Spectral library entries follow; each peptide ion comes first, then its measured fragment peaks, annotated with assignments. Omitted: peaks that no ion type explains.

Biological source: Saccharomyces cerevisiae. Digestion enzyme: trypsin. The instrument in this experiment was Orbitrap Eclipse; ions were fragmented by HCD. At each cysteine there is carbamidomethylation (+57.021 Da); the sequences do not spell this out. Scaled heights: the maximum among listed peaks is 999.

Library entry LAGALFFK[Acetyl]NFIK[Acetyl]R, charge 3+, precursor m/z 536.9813
157.13 ... 252 = a2
175.12 ... 322 = y1
185.13 ... 160 = b2
200.10 ... 113 = int. AGA
242.15 ... 306 = b3
285.19 ... 186 = a4
313.19 ... 226 = b4
345.23 ... 364 = y2
389.22 ... 96 = int. GALF
426.27 ... 140 = b5
458.31 ... 570 = y3
545.35 ... 144 = a6
573.34 ... 109 = b6
605.38 ... 584 = y4
702.39 ... 195 = b7-H2O
719.42 ... 999 = y5
889.53 ... 324 = y6
1036.60 ... 279 = y7
1183.66 ... 169 = y8
Est. probability: 0.90

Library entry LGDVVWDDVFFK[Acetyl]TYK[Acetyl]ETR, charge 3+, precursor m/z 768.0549
159.09 ... 53 = imm W
171.11 ... 44 = b2
175.12 ... 88 = y1
272.13 ... 68 = int. GDV
272.16 ... 40 = int. K[Acetyl]T
276.17 ... 135 = y2
286.14 ... 354 = b3
286.16 ... 31 = int. VW
318.18 ... 65 = int. FK[Acetyl]
330.13 ... 79 = int. DDV
357.21 ... 230 = a4
369.69 ... 47 = y5^2
371.19 ... 103 = int. GDVV
385.21 ... 136 = b4
401.18 ... 35 = int. VWD
405.21 ... 152 = y3
417.14 ... 155 = int. WDD
419.23 ... 37 = int. FK[Acetyl]T
435.23 ... 31 = int. K[Acetyl]TY
456.28 ... 54 = a5
465.25 ... 51 = int. FFK[Acetyl]
477.20 ... 32 = int. DDVF
484.28 ... 130 = b5
496.26 ... 34 = y7-H2O^2
505.27 ... 66 = y7^2
516.21 ... 101 = int. VWDD
575.32 ... 319 = y4
578.81 ... 38 = y8^2
670.36 ... 36 = b6
738.38 ... 536 = y5
785.39 ... 34 = b7
821.42 ... 37 = y6-H2O
839.43 ... 999 = y6
882.40 ... 52 = b8-H2O
900.41 ... 123 = b8
991.52 ... 62 = y7-H2O
999.48 ... 96 = b9
1009.53 ... 488 = y7
1138.59 ... 73 = y8-H2O
1146.56 ... 31 = b10
1156.60 ... 423 = y8
1285.66 ... 49 = y9-H2O
1286.66 ... 55 = y9-H2O M+1
1303.67 ... 258 = y9
1402.74 ... 32 = y10
1632.80 ... 47 = y12
Est. probability: 0.90

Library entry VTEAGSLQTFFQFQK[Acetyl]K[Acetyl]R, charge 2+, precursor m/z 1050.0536
173.13 ... 117 = a2
175.12 ... 343 = y1
183.11 ... 171 = b2-H2O
201.12 ... 97 = b2
231.10 ... 88 = int. TE
302.14 ... 155 = int. TEA
312.16 ... 179 = b3-H2O
329.18 ... 105 = int. SLQ
330.17 ... 108 = b3
345.23 ... 288 = y2
359.16 ... 120 = int. TEAG
515.33 ... 279 = y3
640.33 ... 93 = b7-H2O
643.39 ... 234 = y4
790.46 ... 313 = y5
918.52 ... 343 = y6
1065.58 ... 760 = y7
1212.66 ... 565 = y8
1313.70 ... 895 = y9
1423.75 ... 111 = y10-H2O
1424.74 ... 350 = y10-NH3
1441.76 ... 999 = y10
1554.85 ... 227 = y11
1555.85 ... 325 = y11 M+1
1556.86 ... 338 = y11 M+2
1641.88 ... 130 = y12
1698.90 ... 352 = y13
Est. probability: 0.90

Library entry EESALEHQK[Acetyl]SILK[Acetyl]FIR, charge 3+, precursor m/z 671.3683
175.12 ... 162 = y1
231.10 ... 410 = a2
241.08 ... 246 = b2-H2O
249.10 ... 55 = int. EH-H2O
259.09 ... 164 = b2
266.13 ... 59 = int. HQ
267.11 ... 103 = int. EH
288.20 ... 88 = y2
328.11 ... 306 = b3-H2O
359.74 ... 78 = y5^2
380.19 ... 59 = int. LEH
395.17 ... 50 = int. EHQ
399.15 ... 234 = b4-H2O
435.27 ... 372 = y3
512.24 ... 48 = b5-H2O
538.76 ... 53 = b9-H2O^2
565.27 ... 48 = int. EHQK[Acetyl]
599.87 ... 61 = y9-H2O^2
605.38 ... 690 = y4
677.40 ... 498 = y10^2
718.46 ... 999 = y5
732.92 ... 177 = y11-H2O^2
741.93 ... 208 = y11^2
778.34 ... 57 = b7-H2O
789.96 ... 69 = y12-NH3^2
798.47 ... 403 = y12^2
831.55 ... 334 = y6
833.99 ... 287 = y13^2
868.50 ... 84 = y14-H2O^2
869.00 ... 120 = y14-NH3^2
877.50 ... 867 = y14^2
906.40 ... 105 = b8-H2O
918.58 ... 720 = y7
933.52 ... 50 = y15-NH3^2
942.02 ... 77 = y15^2
1076.50 ... 101 = b9-H2O
1088.68 ... 388 = y8
1163.53 ... 151 = b10-H2O
1199.72 ... 58 = y9-NH3
1216.74 ... 369 = y9
1276.62 ... 55 = b11-H2O
1353.80 ... 93 = y10
Est. probability: 0.90